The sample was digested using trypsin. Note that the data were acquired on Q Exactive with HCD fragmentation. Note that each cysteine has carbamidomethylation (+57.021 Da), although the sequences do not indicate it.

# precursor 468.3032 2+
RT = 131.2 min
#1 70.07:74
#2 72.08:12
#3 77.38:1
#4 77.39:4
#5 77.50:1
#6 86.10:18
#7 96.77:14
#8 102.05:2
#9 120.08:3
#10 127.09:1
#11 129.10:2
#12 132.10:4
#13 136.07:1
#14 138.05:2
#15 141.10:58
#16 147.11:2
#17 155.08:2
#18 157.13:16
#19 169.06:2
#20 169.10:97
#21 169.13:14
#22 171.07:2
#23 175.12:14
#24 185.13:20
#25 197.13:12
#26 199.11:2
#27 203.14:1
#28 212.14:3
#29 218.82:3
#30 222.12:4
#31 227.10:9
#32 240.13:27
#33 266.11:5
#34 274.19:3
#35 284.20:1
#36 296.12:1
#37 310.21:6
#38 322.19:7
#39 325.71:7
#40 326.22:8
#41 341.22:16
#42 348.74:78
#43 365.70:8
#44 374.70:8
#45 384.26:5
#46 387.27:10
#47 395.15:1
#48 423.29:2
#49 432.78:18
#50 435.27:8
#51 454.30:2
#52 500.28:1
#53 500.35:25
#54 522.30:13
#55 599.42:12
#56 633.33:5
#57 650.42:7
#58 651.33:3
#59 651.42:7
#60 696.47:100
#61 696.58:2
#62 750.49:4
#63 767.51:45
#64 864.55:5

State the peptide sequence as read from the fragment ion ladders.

The precursor is at m/z 468.3032, its charge is 2+, and its neutral mass is 934.592 Da.

y series read C-terminus first; origin at water plus a proton (19.018):
y1 175.12: +156.10 = R
y2 274.19: +99.07 = V
y3 387.27: +113.08 = L/I
y4 500.35: +113.08 = L/I
y5 599.42: +99.07 = V
y6 696.47: +97.05 = P
y7 767.51: +71.04 = A
y8 864.55: +97.04 = P
From the end of the y ladder to the whole peptide (MH+): 71.05 = A

b series read N-terminus first; origin at a proton (1.007):
b2 169.10: +168.09 = tentatively A + P, order unknown
b3 240.13: +71.03 = A

For the matched peptide, APAPVLLVR, the calculated mass is 934.596 Da. The ladders do not distinguish L from I.

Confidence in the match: almost certain, 99%
Assignments:
ion	m/z
y(1)	175.12
y(2)	274.19
y(3)	387.27
y(4)	500.35
y(5)	599.42
y(6)	696.47
y(6)++	348.74
y(7)	767.51
y(7)++	384.26
y(8)	864.55
y(8)++	432.78
b(2)	169.10
b(3)	240.13
y(7)-NH3	750.49
b(3)-H2O	222.12
a(2)	141.10
a(3)	212.14
int PV-CO	169.13
int PV	197.13
int PVL	310.21
int PVLL	423.29
immonium P	70.07
immonium V	72.08
immonium L/I	86.10